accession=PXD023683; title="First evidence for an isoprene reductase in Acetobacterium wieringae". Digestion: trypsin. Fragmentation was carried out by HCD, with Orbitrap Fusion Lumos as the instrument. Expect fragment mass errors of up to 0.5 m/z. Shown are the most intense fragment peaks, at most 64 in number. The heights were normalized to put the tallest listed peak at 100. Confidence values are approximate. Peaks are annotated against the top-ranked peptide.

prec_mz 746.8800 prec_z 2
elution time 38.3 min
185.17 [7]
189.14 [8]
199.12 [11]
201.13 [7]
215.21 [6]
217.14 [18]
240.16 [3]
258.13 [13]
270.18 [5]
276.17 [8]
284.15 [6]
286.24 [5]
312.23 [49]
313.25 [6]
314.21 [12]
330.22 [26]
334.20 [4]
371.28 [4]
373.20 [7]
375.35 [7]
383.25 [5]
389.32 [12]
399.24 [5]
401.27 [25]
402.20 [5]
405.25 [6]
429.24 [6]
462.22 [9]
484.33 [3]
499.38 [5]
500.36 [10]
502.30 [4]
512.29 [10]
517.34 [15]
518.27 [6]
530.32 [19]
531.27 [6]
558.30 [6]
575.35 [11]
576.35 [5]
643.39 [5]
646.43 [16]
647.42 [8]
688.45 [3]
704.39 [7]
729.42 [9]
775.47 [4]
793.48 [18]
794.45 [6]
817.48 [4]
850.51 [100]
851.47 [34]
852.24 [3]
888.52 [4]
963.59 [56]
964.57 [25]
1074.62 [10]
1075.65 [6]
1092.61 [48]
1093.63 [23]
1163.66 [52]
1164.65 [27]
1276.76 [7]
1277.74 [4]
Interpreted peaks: 276.17 y2 +EK, 389.32 y3 +I, 517.34 y4 +Q, 646.43 y5 +E, 793.48 y6 +F, 850.51 y7 +G, 963.59 y8 +L, 1092.61 y9 +E, 1163.66 y10 +A, 1276.76 y11 +L, 217.14 b2 +DT, 330.22 b3 +L, 401.27 b4 +A, 530.32 b5 +E, 643.39 b6 +L, 258.13 y2-H2O, 371.28 y3-H2O, 499.38 y4-H2O, 500.36 y4-NH3, 775.47 y6-H2O, 1074.62 y9-H2O, 199.12 b2-H2O, 312.23 b3-H2O, 383.25 b4-H2O, 512.29 b5-H2O, 189.14 a2, 373.20 a4, 502.30 a5, 402.20 b4 M+1, 518.27 y4 M+1, 531.27 b5 M+1, 647.42 y5 M+1, 794.45 y6 M+1, 851.47 y7 M+1, 964.57 y8 M+1, 1093.63 y9 M+1, 1164.65 y10 M+1, 1277.74 y11 M+1
Peptide call: DTLAELGFEQIEK
Certainty: 99%
Molecular formula: C66H105N15O24
Calculated monoisotopic mass: 1491.7457 Da
Intensity explained: 82%
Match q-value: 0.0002
Order taken from the database: D1-T2, E12-K13